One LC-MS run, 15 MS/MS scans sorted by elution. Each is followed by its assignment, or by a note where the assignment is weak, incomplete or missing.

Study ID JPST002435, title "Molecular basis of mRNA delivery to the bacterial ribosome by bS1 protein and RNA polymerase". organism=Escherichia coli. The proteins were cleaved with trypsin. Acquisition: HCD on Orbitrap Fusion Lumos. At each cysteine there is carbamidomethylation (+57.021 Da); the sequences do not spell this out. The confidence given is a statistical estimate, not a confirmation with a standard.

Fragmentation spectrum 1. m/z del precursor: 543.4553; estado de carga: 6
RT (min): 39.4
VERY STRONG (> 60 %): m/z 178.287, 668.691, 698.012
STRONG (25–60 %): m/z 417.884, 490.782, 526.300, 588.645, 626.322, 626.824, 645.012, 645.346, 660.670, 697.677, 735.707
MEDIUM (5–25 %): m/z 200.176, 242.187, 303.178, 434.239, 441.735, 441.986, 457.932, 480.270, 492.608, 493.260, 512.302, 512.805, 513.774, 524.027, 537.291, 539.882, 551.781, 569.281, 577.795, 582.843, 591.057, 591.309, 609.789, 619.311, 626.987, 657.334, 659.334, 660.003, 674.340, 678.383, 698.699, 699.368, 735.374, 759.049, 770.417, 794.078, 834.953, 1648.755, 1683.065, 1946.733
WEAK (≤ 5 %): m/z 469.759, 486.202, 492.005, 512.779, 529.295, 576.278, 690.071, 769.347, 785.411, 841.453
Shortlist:
- RADEGKLPLALDSRPPSEAPEETLLHEQR isolated at M+1 (confidence 0.90)
Mods: none | Protein: Probable pyruvate-flavodoxin oxidoreductase (ydbK, P52647) | Protein positions: 1103-1131 | Order not shown by the fragments: R1-K6, S13-E18, E21-L25, H26-E27, Q28-R29
Interpreted peaks: {"y2+": 303.178, "y4+": 569.281, "y9++": 577.795, "y10++": 626.322, "y10+++": 417.884, "y17+++": 659.334, "y18+++": 697.677, "y19+++": 735.374, "y20+++": 759.049, "b6+": 657.334, "b7+": 770.417, "b8++": 434.239, "b9++": 490.782, "b10++": 526.300, "b11++": 582.843, "b18+++": 645.012, "b19+++": 668.691, "y10++ isotope": 626.824, "b18+++ isotope": 645.346, "y18+++ isotope": 698.012, "y19+++ isotope": 735.707}

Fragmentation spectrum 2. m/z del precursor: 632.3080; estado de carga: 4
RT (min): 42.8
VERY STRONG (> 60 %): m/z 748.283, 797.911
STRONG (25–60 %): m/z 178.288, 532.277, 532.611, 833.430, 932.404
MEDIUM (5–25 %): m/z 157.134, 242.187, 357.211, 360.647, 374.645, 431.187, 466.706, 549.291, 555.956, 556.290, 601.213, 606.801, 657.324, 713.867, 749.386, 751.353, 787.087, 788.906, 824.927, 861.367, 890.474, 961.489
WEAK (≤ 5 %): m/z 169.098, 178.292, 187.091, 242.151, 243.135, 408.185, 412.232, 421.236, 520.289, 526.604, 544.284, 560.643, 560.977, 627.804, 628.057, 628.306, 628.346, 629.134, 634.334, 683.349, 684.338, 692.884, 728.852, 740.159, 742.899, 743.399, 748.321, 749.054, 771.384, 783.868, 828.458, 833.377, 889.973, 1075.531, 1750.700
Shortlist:
- M(ox)VPCD(-h2o)FIAPAITHNPLSDHHQK (confidence 0.85)
Mods: oxidation on M1 and dehydration on D5 | Protein: Glucose-6-phosphate isomerase (pgi, P0A6T2) | Protein positions: 398-419 | Order not shown by the fragments: M1-D5, P15-L16, S17-D18, H20-K22
Interpreted peaks: {"y3+": 412.232, "y4+": 549.291, "y6+": 751.353, "y8+": 961.489, "y9+": 1075.531, "y10++": 606.801, "y11++": 657.324, "y12++": 713.867, "y13++": 749.386, "y14++": 797.911, "y14+++": 532.277, "y15++": 833.430, "y15+++": 555.956, "y16++": 889.973, "b5+": 601.213, "b6+": 748.283, "b7+": 861.367, "b8+": 932.404, "y14-H2O++": 788.906, "a7+": 833.377, "prec-H2O++++": 627.804, "prec-NH3++++": 628.057, "AP internal": 169.098, "PAITH internal": 520.289, "PAITHN internal": 634.334, "y14+++ isotope": 532.611, "y15+++ isotope": 556.290, "prec-NH3++++ isotope": 628.306, "y16++ isotope": 890.474}

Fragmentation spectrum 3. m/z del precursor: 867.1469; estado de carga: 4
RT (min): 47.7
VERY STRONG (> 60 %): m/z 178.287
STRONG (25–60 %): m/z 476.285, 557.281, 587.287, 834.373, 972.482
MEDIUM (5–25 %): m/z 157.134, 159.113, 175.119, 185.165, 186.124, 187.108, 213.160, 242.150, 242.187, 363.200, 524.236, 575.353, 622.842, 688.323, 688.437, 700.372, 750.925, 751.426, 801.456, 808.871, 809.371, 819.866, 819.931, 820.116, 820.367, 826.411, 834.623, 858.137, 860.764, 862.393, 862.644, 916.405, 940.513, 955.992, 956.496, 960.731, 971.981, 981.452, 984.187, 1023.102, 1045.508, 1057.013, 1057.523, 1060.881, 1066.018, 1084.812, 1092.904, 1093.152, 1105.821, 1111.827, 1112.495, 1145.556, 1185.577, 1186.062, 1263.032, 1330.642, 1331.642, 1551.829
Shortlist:
- IVGKPDSDKPSMDMDQHFNGINHTFEYGDGI isolated at M+1 (confidence 0.60)
Interpreted peaks: {"y5+": 524.236, "y22++": 1263.032, "y27+++": 1023.102, "y29+++": 1084.812, "b2+": 213.160, "b9+": 940.513, "b15++": 808.871, "b30+++": 1111.827, "y16-NH3++": 916.405, "a2+": 185.165, "a3+": 242.187, "prec-H2O++++": 862.393, "prec-NH3++++": 862.644, "b15++ isotope": 809.371}

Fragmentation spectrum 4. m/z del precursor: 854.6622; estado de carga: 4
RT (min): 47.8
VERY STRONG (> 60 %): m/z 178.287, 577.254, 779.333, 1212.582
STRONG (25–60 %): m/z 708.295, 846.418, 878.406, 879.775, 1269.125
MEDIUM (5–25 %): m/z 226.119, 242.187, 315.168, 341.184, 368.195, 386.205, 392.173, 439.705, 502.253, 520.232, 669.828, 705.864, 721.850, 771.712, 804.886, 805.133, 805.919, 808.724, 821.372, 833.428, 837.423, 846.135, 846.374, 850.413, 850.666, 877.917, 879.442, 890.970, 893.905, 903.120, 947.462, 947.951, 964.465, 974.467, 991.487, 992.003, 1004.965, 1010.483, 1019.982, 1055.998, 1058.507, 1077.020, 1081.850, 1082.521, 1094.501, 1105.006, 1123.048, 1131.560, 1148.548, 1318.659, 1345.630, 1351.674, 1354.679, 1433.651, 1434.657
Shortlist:
- ATAAAPDKPLYQGFINGHEPCGQIVAMGQGCR isolated at M+1 (confidence 0.90)
Mods: only the fixed ones | Protein: Uncharacterized zinc-type alcohol dehydrogenase-like protein YphC (yphC, P77360) | Protein positions: 53-84 | Order not shown by the fragments: A1-A4, P6-Q12, G13-E19, P20-G22, G30-R32
Interpreted peaks: {"y3+": 392.173, "y4+": 520.232, "y5+": 577.254, "y6+": 708.295, "y7+": 779.333, "y8+": 878.406, "y8++": 439.705, "y9+": 991.487, "y13+": 1433.651, "y20++": 1094.501, "y27+++": 1010.483, "b4+": 315.168, "b5+": 386.205, "b22++": 1148.548, "b23++": 1212.582, "b23+++": 808.724, "b24++": 1269.125, "b24+++": 846.418, "b25++": 1318.659, "b25+++": 879.442, "b26+++": 903.120, "y9-NH3+": 974.467, "b3-H2O+": 226.119, "b5-H2O+": 368.195, "PDK internal": 341.184, "b25+++ isotope": 879.775, "y13+ isotope": 1434.657}

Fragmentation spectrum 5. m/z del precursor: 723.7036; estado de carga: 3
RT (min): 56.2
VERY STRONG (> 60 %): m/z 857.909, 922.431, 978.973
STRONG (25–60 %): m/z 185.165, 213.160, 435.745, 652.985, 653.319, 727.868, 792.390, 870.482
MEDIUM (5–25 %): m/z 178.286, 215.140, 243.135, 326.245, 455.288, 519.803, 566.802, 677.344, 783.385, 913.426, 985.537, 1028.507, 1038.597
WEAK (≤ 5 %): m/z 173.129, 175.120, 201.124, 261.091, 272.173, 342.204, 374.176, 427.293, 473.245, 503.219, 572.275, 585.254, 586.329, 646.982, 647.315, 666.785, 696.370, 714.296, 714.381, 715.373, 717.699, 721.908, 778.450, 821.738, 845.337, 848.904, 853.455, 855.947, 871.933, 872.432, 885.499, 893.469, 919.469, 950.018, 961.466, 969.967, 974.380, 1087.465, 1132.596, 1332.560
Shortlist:
- LVIEMETN(-nh3)GTIDPEEAIRR (confidence 0.70)
Interpreted peaks: {"y1+": 175.120, "y7+": 870.482, "y7++": 435.745, "y12++": 677.344, "y13++": 727.868, "y14++": 792.390, "y15++": 857.909, "y16++": 922.431, "y17++": 978.973, "y17+++": 652.985, "y18++": 1028.507, "b2+": 213.160, "b3+": 326.245, "b4+": 455.288, "b5+": 586.329, "b6+": 715.373, "y7-NH3+": 853.455, "y14-H2O++": 783.385, "y15-H2O++": 848.904, "y17-H2O++": 969.967, "a2+": 185.165, "a4+": 427.293, "prec-H2O+++": 717.699, "TI internal": 215.140, "IE internal": 243.135, "EM internal": 261.091, "VIE internal": 342.204, "IEM internal": 374.176, "VIEM internal": 473.245, "IEME internal": 503.219, "PEEAIR internal": 696.370, "y17+++ isotope": 653.319}

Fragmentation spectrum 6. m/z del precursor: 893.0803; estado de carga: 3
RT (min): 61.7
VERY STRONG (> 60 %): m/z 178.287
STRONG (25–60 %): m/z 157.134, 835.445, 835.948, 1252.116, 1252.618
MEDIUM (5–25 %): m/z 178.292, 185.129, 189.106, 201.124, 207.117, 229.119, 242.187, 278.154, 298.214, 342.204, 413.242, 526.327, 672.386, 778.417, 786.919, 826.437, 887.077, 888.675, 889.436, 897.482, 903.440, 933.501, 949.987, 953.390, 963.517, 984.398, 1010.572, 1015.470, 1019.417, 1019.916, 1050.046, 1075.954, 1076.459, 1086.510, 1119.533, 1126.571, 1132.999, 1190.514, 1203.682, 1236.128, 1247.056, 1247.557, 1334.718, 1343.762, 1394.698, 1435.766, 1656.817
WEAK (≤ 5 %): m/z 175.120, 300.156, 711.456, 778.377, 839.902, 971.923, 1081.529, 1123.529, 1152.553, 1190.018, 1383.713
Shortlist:
- ALLDILADEKEN(deam)GPEDTTQDDDMK (confidence 0.85)
Mods: deamidation on N12 | Protein: RNA polymerase sigma factor RpoS (rpoS, P13445) | Protein positions: 233-256 | Order not shown by the fragments: A1-L2, D8-G13, P14-D16, T17-D22, M23-K24
Interpreted peaks: {"y2+": 278.154, "y8+": 953.390, "y17++": 984.398, "y18++": 1019.916, "y19++": 1076.459, "y20++": 1132.999, "y21++": 1190.514, "y22++": 1247.056, "b2+": 185.129, "b3+": 298.214, "b4+": 413.242, "b5+": 526.327, "b13+": 1383.713, "a2+": 157.134, "prec-H2O+++": 887.077, "LAD internal": 300.156, "LLD internal": 342.204, "y22++ isotope": 1247.557}

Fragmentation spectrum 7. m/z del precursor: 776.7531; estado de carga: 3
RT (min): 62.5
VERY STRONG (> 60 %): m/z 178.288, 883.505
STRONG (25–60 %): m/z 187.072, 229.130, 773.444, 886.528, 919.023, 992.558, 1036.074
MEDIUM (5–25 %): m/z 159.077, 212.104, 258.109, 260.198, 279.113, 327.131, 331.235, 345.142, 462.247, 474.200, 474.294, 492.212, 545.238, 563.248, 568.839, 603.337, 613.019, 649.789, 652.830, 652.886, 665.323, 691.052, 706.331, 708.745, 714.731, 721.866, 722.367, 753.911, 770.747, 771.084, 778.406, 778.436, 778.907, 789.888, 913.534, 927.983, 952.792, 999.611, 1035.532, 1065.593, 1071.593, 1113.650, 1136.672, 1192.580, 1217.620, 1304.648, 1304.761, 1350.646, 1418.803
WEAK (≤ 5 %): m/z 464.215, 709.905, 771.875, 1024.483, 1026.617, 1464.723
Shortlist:
- DAASFAPLHNPAHLIGIEE(me)ALK (confidence 0.90)
Mods: methylation on E19 | Protein: Acetate kinase (ackA, P0A6A5) | Protein positions: 115-136 | Order not shown by the fragments: D1-A2, P7-L8, P11-A12, G16-I17, L21-K22
Interpreted peaks: {"y2+": 260.198, "y3+": 331.235, "y4+": 474.294, "y5+": 603.337, "y7+": 773.444, "y8+": 886.528, "y9+": 999.611, "y10+": 1136.672, "y10++": 568.839, "y12+": 1304.761, "y12++": 652.886, "y13+": 1418.803, "y13++": 709.905, "y14++": 778.436, "y16++": 883.505, "y17++": 919.023, "y18++": 992.558, "y19++": 1036.074, "y19+++": 691.052, "y20++": 1071.593, "y20+++": 714.731, "b2+": 187.072, "b3+": 258.109, "b4+": 345.142, "b5+": 492.212, "b6+": 563.248, "b10+": 1024.483, "b12+": 1192.580, "b13++": 665.323, "b14++": 721.866, "b15++": 778.406, "b18++": 927.983, "b4-H2O+": 327.131, "b5-H2O+": 474.200, "b6-H2O+": 545.238, "a2+": 159.077, "a5+": 464.215, "prec-H2O+++": 770.747, "prec-NH3+++": 771.084, "NP internal": 212.104, "PLHN internal": 462.247, "b14++ isotope": 722.367, "b15++ isotope": 778.907}

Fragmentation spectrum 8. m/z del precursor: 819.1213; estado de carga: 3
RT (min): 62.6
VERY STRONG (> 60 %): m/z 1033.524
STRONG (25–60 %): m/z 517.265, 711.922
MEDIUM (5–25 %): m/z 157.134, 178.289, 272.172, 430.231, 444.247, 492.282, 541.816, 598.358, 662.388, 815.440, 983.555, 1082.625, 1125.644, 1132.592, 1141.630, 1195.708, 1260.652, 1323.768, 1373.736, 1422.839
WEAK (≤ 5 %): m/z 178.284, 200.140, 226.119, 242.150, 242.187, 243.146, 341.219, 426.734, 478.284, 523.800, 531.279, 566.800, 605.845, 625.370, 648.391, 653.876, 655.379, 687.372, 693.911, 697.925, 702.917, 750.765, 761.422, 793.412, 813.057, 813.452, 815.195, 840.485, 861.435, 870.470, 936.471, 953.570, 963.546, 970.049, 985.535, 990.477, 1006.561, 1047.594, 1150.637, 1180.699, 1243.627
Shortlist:
- NKPATLSTGLVIQVPE(me)YLSPGEK (confidence 0.65)
- NKPATLSTGLVIQVPEYLSPGE(me)K (confidence 0.25)
Localization is not certain.
Protein: Elongation factor P-like protein (yeiP, P0A6P0) | Protein positions: 153-175
Interpreted peaks for the leading candidate: {"y4+": 430.231, "y5+": 517.265, "y7+": 793.412, "y8+": 936.471, "y9+": 1033.524, "y10+": 1132.592, "y10++": 566.800, "y11+": 1260.652, "y12+": 1373.736, "y12++": 687.372, "b2+": 243.146, "b6+": 625.370, "b8+": 813.452, "b9+": 870.470, "b10+": 983.555, "b10++": 492.282, "b11+": 1082.625, "b11++": 541.816, "b12+": 1195.708, "b12++": 598.358, "b13+": 1323.768, "b13++": 662.388, "b14+": 1422.839, "b14++": 711.922, "b18++": 970.049, "y11-NH3+": 1243.627, "b2-NH3+": 226.119, "b9-H2O++": 426.734, "b13-NH3++": 653.876, "b14-H2O++": 702.917, "IQ internal": 242.150, "VIQ internal": 341.219}

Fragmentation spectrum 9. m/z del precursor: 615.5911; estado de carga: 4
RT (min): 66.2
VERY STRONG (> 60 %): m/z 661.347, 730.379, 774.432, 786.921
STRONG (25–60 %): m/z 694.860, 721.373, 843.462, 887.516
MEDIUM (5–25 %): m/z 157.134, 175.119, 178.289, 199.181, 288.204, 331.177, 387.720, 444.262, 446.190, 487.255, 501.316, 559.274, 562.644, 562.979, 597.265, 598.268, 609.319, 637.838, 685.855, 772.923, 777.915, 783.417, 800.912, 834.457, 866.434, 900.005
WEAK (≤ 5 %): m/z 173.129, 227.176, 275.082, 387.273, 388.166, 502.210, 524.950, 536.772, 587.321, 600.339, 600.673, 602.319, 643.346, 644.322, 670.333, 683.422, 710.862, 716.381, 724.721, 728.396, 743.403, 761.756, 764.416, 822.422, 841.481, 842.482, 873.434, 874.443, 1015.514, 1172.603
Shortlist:
- LGSQFHIPH(ox)GLANALLICNVIR (confidence 0.35)
- LGSQFHIP(ox)HGLANALLICNVIR (confidence 0.35)
Localization is not certain.
Interpreted peaks for the leading candidate: {"y1+": 175.119, "y2+": 288.204, "y3+": 387.273, "y4+": 501.316, "y5+": 661.347, "y5++": 331.177, "y6+": 774.432, "y6++": 387.720, "y7+": 887.516, "y7++": 444.262, "y21++++": 587.321, "b6+": 670.333, "b7+": 783.417, "b11++": 602.319, "b12++": 637.838, "b13++": 694.860, "b14++": 730.379, "b14+++": 487.255, "b15++": 786.921, "b15+++": 524.950, "b16++": 843.462, "b16+++": 562.644, "b17++": 900.005, "b17+++": 600.339, "b20+++": 724.721, "y5-NH3+": 644.322, "b9-H2O+": 1015.514, "b10-H2O++": 536.772, "b13-H2O++": 685.855, "b14-H2O++": 721.373, "b15-H2O++": 777.915, "b16-H2O++": 834.457, "LL-CO internal": 199.181, "LL internal": 227.176, "CN internal": 275.082, "ICN internal": 388.166, "b16+++ isotope": 562.979, "b17+++ isotope": 600.673}

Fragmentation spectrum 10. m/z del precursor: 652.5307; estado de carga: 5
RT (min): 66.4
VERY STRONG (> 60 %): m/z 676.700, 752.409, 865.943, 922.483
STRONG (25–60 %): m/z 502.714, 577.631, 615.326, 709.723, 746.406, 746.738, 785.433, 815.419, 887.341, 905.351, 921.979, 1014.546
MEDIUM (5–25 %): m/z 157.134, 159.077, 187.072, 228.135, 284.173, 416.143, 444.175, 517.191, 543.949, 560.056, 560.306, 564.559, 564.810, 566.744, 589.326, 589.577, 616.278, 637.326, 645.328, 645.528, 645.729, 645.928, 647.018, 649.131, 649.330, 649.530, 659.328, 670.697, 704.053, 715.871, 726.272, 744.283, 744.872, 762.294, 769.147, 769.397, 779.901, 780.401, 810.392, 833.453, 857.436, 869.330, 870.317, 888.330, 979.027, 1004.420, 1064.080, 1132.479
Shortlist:
- DANDTGSTE(me)VQVALLTAQINHLQGHFAEHK (confidence 0.90)
Mods: methylation on E9 | Protein: Small ribosomal subunit protein uS15 (rpsO, Q8X9M2) | Protein positions: 18-47 | Order not shown by the fragments: D1-A2, N3-D4, G6-T8, N20-E28, H29-K30
Interpreted peaks: {"y2+": 284.173, "y11++": 659.328, "y12++": 715.871, "y13++": 779.901, "y14++": 815.419, "y14+++": 543.949, "y15++": 865.943, "y15+++": 577.631, "y16++": 922.483, "y16+++": 615.326, "y17++": 979.027, "y18++": 1014.546, "y18+++": 676.700, "y19++": 1064.080, "y19+++": 709.723, "y20+++": 752.409, "y21+++": 785.433, "b2+": 187.072, "b4+": 416.143, "b5+": 517.191, "b8+": 762.294, "b9+": 905.351, "b10+": 1004.420, "b11+": 1132.479, "y15-NH3++": 857.436, "b8-H2O+": 744.283, "b9-H2O+": 887.341, "b9-NH3+": 888.330, "a2+": 159.077, "prec-NH3^5": 649.131, "VQ internal": 228.135, "prec-NH3^5 isotope": 649.330, "prec-NH3^5 2nd isotope": 649.530, "y13++ isotope": 780.401}

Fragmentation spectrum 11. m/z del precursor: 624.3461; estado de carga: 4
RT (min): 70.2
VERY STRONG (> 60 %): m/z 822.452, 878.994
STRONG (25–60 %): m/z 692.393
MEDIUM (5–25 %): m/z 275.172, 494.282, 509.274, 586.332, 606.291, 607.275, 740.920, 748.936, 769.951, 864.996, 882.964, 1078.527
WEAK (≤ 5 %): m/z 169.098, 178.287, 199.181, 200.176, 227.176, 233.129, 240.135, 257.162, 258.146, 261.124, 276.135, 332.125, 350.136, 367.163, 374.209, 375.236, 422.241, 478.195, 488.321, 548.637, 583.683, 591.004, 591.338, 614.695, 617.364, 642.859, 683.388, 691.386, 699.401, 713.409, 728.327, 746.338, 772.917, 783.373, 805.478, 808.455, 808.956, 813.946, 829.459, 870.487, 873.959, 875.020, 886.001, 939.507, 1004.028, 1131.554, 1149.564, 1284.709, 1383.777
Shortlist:
- EKPEFDPILLRPVDDLELTVR (confidence 0.90)
Mods: none | Protein: DNA-directed RNA polymerase subunit alpha (rpoA, P0A7Z6) | Protein positions: 245-265 | Order not shown by the fragments: E1-K2, P3-D6, P7-I8, L10-D15, T19-R21
Interpreted peaks: {"y3+": 375.236, "y4+": 488.321, "y5+": 617.364, "y12++": 713.409, "y13++": 769.951, "y15++": 875.020, "y15+++": 583.683, "b2+": 258.146, "b6+": 746.338, "b15++": 882.964, "b16++": 939.507, "b17++": 1004.028, "y2-NH3+": 257.162, "b2-H2O+": 240.135, "b3-H2O++": 169.098, "b6-H2O+": 728.327, "b15-H2O++": 873.959}

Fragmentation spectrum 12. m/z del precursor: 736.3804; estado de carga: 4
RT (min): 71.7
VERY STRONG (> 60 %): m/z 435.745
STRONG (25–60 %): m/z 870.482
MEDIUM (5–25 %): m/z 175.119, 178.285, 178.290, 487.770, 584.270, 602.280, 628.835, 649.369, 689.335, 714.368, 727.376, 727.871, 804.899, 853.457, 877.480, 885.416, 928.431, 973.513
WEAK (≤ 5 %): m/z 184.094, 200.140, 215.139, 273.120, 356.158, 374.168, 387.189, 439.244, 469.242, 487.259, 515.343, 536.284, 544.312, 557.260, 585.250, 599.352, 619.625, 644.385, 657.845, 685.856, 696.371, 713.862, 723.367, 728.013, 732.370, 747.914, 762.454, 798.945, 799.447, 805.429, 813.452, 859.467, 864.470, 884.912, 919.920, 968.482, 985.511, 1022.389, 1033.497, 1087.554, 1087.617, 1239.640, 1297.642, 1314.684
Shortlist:
- GHLVEILDPLSCYMNINPAASSIHYK (confidence 0.90)
Mods: only the fixed ones | Protein: Ribosomal protein bS6--L-glutamate ligase (rimK, P0C0U5) | Protein positions: 26-51 | Order not shown by the fragments: G1-E5, N15-I16, P18-A19, A20-K26
Interpreted peaks: {"y7+": 805.429, "y9+": 973.513, "y9++": 487.259, "y10+": 1087.554, "y12+": 1314.684, "y12++": 657.845, "y13++": 723.367, "y14++": 804.899, "y15++": 884.912, "y16++": 928.431, "y18++": 1033.497, "y18+++": 689.335, "b5+": 536.284, "b6+": 649.369, "b7+": 762.454, "b8+": 877.480, "b8++": 439.244, "b9++": 487.770, "b10+": 1087.617, "b10++": 544.312, "y16-NH3++": 919.920, "b8-H2O+": 859.467, "y15++ isotope": 885.416}

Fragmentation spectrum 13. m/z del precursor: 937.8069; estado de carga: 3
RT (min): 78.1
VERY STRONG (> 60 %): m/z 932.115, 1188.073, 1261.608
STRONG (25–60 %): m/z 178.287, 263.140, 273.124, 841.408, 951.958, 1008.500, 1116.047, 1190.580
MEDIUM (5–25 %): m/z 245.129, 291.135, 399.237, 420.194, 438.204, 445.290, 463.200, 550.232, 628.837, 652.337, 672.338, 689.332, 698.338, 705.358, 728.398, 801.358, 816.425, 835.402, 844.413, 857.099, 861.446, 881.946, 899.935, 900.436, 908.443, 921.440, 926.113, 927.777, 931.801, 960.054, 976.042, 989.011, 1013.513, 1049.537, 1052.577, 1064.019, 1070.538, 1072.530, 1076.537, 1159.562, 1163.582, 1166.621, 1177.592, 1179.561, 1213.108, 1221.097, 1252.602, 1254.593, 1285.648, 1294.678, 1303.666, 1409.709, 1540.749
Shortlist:
- IEKDWYTLMNTIINGSASE(me)ADAARK (confidence 0.60)
- IEKDWYTLMNTIINGSASEAD(me)AARK (confidence 0.25)
Localization is not certain.
Protein: Stringent starvation protein A (sspA, P0ACA5) | Protein positions: 106-130
Interpreted peaks for the leading candidate: {"y4+": 445.290, "y8+": 861.446, "y11+": 1076.537, "y12+": 1190.580, "y13+": 1303.666, "y13++": 652.337, "y16++": 816.425, "y17++": 881.946, "y19++": 989.011, "y20++": 1070.538, "y21++": 1163.582, "y22++": 1221.097, "y23+++": 857.099, "b5+": 672.338, "b6+": 835.402, "b8+": 1049.537, "b11++": 698.338, "y8-NH3+": 844.413, "y13-H2O+": 1285.648, "b11-H2O++": 689.332, "prec-H2O+++": 931.801}

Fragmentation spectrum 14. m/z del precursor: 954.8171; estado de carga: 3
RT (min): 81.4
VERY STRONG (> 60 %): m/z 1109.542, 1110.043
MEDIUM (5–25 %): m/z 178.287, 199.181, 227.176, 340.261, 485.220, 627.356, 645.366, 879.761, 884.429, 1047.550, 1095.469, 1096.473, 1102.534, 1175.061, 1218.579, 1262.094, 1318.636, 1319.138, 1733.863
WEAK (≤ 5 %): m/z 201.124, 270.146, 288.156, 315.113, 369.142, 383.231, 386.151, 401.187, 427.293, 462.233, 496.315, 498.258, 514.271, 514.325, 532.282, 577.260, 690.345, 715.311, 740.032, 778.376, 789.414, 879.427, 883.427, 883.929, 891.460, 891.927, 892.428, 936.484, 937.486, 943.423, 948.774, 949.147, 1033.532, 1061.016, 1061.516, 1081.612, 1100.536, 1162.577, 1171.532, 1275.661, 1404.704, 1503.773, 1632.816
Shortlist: unassigned

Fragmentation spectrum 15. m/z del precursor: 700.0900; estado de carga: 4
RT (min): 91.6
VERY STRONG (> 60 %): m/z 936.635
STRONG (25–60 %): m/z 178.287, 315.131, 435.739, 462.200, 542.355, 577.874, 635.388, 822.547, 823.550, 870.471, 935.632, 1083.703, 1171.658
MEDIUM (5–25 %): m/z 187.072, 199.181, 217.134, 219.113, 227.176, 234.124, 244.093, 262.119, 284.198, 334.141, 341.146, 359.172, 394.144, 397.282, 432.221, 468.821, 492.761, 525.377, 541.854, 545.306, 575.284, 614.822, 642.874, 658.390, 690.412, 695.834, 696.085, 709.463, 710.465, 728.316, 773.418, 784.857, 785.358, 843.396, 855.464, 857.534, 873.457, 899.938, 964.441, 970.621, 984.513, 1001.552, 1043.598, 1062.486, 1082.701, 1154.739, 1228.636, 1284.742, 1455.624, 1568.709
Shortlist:
- NFQFASHMVMFDLPFNPDLLEQR isolated at M+1 (confidence 0.90)
Mods: none | Protein: RNA polymerase-associated protein RapA (rapA, P60241) | Protein positions: 571-593 | Order not shown by the fragments: N1-F2, Q3-V9, M10-D12, P14-F15, E21-R23
Interpreted peaks: {"y3+": 432.221, "y4+": 545.306, "y5+": 658.390, "y6+": 773.418, "y7+": 870.471, "y7++": 435.739, "y8+": 984.513, "y8++": 492.761, "y10+": 1228.636, "y10++": 614.822, "b2+": 262.119, "b9+": 1062.486, "b12+": 1455.624, "b12++": 728.316, "b13+": 1568.709, "b13++": 784.857, "a2+": 234.124, "PFN internal": 359.172, "MFD internal": 394.144, "b13++ isotope": 785.358}